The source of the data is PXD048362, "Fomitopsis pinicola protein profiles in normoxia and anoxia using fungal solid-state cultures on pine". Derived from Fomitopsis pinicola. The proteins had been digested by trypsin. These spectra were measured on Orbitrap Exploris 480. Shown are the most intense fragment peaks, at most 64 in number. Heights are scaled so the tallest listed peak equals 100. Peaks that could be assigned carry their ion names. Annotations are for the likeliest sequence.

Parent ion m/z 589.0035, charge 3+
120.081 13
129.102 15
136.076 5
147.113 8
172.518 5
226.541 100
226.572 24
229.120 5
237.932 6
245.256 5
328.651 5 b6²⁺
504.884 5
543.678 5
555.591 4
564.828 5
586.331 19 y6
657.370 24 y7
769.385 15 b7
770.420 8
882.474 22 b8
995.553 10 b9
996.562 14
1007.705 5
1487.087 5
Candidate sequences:
1) ERADSPLLLIAGGLSPR, highly likely, 90%
Modified residues: none; Elemental formula: C77H133N23O24; Calculated mass: 1763.9894 Da; Mass error: -0.4 ppm; Explained intensity: 29%; Cleavages seen: 6 of 16; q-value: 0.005; Residues the ladder does not order: E1-P6, G12-R17